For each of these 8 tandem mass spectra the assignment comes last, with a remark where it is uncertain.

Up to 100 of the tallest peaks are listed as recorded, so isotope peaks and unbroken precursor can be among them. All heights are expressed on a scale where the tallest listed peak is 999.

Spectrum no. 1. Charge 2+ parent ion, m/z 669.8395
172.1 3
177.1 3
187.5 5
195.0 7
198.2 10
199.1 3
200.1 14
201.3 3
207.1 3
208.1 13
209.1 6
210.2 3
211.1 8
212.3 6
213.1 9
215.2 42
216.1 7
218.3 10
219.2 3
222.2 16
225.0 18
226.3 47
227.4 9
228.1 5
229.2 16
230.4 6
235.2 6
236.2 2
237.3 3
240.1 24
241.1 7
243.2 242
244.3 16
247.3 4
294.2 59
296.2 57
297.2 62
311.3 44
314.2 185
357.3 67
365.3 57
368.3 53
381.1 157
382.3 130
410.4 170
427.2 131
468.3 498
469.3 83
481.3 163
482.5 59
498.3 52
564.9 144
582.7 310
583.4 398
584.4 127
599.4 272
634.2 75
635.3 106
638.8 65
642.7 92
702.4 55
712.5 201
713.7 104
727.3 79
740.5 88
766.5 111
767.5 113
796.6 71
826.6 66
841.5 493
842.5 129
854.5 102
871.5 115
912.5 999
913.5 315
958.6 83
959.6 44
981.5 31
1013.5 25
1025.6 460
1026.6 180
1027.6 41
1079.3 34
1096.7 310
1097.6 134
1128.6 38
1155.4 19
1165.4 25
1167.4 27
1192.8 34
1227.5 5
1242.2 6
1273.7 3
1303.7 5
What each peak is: -
Sequence: unknown

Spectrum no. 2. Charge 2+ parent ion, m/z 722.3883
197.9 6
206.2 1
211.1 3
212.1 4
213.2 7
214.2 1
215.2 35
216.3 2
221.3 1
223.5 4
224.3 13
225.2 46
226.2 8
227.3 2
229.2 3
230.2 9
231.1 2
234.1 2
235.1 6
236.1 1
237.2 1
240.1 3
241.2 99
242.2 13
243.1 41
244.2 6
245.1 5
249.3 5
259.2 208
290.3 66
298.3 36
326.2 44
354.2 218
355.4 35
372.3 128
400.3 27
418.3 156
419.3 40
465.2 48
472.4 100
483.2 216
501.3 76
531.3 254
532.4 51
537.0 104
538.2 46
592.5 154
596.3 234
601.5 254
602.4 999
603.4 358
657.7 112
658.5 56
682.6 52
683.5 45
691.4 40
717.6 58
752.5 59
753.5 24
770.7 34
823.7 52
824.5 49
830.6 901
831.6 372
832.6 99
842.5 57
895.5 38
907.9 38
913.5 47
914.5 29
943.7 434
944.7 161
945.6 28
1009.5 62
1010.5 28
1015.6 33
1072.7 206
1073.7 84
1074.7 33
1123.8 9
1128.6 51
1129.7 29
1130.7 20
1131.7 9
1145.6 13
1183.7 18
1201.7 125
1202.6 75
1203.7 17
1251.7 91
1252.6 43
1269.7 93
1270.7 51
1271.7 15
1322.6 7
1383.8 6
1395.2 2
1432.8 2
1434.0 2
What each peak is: -
Sequence: no reliable match

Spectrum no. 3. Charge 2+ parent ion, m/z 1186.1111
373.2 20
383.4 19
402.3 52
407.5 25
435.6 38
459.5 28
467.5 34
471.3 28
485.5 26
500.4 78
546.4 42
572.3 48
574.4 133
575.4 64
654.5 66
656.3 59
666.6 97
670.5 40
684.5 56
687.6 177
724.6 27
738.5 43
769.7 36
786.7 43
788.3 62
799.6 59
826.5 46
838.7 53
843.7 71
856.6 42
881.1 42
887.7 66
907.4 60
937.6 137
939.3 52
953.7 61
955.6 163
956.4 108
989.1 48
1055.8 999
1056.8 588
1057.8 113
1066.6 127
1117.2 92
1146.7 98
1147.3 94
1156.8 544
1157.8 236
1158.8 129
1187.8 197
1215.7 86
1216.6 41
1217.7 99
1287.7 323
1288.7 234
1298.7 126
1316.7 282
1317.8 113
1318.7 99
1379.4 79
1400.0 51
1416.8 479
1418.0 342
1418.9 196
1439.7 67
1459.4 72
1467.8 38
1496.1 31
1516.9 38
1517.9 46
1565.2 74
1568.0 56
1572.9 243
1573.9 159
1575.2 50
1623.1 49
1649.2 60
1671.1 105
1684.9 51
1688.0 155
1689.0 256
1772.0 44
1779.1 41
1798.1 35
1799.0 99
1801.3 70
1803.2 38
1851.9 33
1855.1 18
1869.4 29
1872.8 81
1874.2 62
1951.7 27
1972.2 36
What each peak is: 373.2 a4, 383.4 b4-H2O, 402.3 y3, 500.4 b5, 574.4 y5, 575.4 y5 13C, 666.6 b7-H2O, 670.5 y6-NH3, 684.5 b7, 687.6 y6, 786.7 y7, 799.6 b8, 856.6 b9, 887.7 y8, 937.6 b10-H2O, 955.6 b10, 956.4 b10 13C, 1055.8 y10, 1056.8 y10 13C, 1066.6 b11-H2O, 1156.8 y11, 1157.8 y11 13C, 1215.7 b12, 1216.6 b12 13C, 1287.7 y12, 1288.7 y12 13C, 1298.7 b13-H2O, 1316.7 b13, 1317.8 b13 13C, 1416.8 y13, 1418.0 y13 13C, 1467.8 b15-NH3, 1572.9 y15, 1573.9 y15 13C, 1684.9 b17, 1688.0 y16, 1798.1 b18, 1851.9 b19-NH3, 1855.1 y18-NH3
Sequence: N(deam)GDIVALDGVEMTPATVLATLNR
Confidence: probable, 95%
Modifications: deamidation on N1; Intensity explained: 64%

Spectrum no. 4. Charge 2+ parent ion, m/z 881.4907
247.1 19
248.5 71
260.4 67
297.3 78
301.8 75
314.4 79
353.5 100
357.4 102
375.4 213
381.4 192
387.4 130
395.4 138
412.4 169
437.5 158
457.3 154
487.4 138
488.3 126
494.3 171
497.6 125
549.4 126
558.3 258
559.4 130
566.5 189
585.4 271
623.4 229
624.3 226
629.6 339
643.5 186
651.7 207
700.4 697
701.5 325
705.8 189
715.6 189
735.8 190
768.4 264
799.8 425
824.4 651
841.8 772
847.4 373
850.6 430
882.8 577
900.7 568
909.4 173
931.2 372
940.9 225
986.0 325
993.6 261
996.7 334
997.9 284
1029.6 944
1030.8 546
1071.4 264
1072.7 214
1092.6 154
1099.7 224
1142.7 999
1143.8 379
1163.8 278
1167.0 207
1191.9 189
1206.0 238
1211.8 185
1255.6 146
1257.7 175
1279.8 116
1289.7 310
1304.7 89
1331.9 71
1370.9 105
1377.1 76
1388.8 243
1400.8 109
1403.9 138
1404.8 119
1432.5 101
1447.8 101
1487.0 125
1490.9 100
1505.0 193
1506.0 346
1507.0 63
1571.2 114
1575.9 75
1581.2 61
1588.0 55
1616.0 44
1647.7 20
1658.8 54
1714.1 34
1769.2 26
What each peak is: -
Sequence: no peptide assigned

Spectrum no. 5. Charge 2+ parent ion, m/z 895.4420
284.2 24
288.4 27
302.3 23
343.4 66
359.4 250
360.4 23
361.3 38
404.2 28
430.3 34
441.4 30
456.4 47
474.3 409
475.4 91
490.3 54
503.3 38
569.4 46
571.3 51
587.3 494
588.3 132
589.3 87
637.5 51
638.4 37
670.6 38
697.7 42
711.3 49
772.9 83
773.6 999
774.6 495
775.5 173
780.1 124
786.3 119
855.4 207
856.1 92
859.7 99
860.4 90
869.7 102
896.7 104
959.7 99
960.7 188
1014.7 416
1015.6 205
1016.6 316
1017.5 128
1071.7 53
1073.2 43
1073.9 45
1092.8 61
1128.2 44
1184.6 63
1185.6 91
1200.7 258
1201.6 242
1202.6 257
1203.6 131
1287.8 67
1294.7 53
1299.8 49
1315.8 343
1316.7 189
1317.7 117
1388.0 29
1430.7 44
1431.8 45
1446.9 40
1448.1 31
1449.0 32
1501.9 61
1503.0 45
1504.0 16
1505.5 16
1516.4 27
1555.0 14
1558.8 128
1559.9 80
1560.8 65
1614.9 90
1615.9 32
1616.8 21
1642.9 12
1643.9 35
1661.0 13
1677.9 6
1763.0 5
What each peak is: 359.4 y3, 360.4 y3 13C, 474.3 y4 or b5, 569.4 y5-H2O, 571.3 b6-H2O, 587.3 y5, 588.3 y5 13C, 589.3 b6, 773.6 y6, 774.6 y6 13C, 780.1 y13²⁺, 869.7 y7-NH3, 1014.7 y8, 1015.6 y8 13C, 1016.6 b9, 1017.5 b9 13C, 1184.6 b10-H2O, 1185.6 b10-NH3, 1200.7 y9, 1201.6 y9 13C, 1202.6 b10, 1203.6 b10 13C, 1287.8 a11, 1315.8 y10, 1316.7 y10 13C, 1430.7 b12, 1431.8 b12 13C, 1558.8 y13, 1559.9 y13 13C, 1614.9 b14, 1615.9 b14 13C
Sequence: VMGGEDWQLWIDALR picked at isotope +1
Confidence: confident, 99%
Modifications: none; Intensity explained: 69%

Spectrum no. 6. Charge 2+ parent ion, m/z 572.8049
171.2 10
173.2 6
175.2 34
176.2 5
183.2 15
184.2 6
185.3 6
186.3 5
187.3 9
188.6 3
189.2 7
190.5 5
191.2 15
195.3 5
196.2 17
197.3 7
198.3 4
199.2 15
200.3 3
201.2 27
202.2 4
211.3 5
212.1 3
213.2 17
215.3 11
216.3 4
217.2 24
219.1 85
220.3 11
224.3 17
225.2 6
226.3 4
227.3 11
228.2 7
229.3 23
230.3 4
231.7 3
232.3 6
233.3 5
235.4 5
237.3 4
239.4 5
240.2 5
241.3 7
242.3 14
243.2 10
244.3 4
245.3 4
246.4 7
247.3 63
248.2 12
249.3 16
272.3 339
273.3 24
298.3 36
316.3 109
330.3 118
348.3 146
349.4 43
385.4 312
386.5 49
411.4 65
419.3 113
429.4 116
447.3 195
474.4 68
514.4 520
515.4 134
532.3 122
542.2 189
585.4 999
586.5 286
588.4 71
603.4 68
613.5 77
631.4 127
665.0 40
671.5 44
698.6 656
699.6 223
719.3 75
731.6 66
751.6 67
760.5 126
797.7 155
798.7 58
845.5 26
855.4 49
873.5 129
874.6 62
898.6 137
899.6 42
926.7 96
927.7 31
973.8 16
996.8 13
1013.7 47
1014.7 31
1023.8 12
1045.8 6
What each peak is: -
Sequence: none found

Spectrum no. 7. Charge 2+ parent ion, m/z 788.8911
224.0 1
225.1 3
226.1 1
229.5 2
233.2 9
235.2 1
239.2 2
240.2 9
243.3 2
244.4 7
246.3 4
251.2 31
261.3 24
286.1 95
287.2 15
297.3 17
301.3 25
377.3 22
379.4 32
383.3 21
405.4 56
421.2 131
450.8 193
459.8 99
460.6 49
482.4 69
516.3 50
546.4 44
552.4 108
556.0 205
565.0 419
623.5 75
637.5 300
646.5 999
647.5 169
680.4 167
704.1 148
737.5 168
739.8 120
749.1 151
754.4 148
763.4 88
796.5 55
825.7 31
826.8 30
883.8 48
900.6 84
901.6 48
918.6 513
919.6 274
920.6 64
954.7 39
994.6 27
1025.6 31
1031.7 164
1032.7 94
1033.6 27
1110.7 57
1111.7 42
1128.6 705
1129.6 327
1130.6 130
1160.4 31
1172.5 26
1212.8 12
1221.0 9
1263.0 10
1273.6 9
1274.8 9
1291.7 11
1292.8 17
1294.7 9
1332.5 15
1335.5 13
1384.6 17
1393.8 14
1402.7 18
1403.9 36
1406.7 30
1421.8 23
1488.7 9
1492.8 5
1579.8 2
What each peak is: -
Sequence: none found

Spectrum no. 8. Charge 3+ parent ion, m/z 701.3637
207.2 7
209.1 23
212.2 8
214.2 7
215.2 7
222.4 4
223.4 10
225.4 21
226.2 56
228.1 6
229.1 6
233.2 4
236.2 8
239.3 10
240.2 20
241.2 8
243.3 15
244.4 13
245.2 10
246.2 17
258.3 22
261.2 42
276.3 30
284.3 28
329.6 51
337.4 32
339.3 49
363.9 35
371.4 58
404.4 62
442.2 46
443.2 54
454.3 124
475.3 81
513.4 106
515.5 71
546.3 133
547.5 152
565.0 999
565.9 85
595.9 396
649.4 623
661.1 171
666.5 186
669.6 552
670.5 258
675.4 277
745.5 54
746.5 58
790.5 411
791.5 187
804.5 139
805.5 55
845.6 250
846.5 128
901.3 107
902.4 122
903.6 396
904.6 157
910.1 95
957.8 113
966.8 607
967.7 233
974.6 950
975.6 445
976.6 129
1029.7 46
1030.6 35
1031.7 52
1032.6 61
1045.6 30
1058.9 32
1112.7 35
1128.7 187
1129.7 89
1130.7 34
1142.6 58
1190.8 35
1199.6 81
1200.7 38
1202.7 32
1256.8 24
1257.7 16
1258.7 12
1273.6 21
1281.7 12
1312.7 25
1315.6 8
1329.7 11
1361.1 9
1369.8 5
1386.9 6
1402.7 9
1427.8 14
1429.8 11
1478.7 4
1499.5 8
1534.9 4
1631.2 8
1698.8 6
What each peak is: 258.3 y2-H2O, 276.3 y2, 284.3 b3, 404.4 y3, 475.3 y4, 565.0 y10²⁺, 675.4 y6, 790.5 y7, 791.5 y7 13C, 845.6 y14²⁺ or b7, 901.3 y15-H2O²⁺, 903.6 y8, 904.6 y8 13C, 910.1 y15²⁺, 966.8 y16²⁺, 974.6 b8, 975.6 b8 13C, 1031.7 y9, 1128.7 y10, 1129.7 y10 13C, 1199.6 b10, 1200.7 b10 13C, 1312.7 b11, 1427.8 b12
Sequence: AVIEREFEPQLDE(me)GAKEK
Confidence: unlikely, 35%
Close rivals: AVIEREFEPQLDEGAK(me)EK [unlikely, 20%]; AVIEREFEPQLD(me)EGAKEK [unlikely, 10%]; AVIEREFEPQLDEGAKE(me)K [unlikely, 10%]

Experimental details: The digesting enzyme was trypsin. Mass spectrometer: LTQ Orbitrap Velos. MS2 resolution: low (0.5 m/z tolerance).